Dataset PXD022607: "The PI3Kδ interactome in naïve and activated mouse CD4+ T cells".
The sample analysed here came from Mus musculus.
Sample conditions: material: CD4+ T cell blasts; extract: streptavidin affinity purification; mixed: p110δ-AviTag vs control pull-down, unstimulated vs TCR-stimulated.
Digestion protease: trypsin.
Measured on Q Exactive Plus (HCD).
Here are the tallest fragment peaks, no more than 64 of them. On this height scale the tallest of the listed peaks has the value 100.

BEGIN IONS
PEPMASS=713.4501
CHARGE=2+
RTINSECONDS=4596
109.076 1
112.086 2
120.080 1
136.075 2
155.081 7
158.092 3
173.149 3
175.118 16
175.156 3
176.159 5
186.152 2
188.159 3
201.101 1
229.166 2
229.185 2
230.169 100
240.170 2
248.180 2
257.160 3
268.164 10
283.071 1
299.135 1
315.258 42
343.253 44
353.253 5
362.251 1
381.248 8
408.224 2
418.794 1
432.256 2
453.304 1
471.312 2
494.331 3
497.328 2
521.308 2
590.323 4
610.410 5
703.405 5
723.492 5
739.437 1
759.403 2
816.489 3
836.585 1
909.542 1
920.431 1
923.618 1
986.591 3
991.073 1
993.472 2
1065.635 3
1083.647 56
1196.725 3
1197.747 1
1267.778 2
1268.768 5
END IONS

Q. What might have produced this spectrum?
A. (tmt)-IPGIIISASAVR (very strong, 99%)

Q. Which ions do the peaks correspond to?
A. 112.086 (R-NH3 immonium); 155.081 (int PG); 158.092 (y1-NH3); 175.118 (y1); 230.169 (cleaved tag); 257.160 (y2-NH3); 268.164 (int PGI); 315.258 (a1); 343.253 (b1); 381.248 (int PGII); 432.256 (y4); 494.331 (int PGIII); 497.328 (b3); 590.323 (y6); 610.410 (b4); 703.405 (y7); 723.492 (b5); 816.489 (y8); 836.585 (b6); 923.618 (b7); 986.591 (y10); 1065.635 (y11-H2O); 1083.647 (y11)

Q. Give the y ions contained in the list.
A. y1, y4, y6, y7, y8, y10 and y11.

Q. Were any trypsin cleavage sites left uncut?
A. It has none.

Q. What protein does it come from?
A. DNA replication licensing factor MCM5 (Mcm5, P49718), residues 151 to 162.

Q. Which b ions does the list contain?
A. b1, b3, b4, b5, b6 and b7.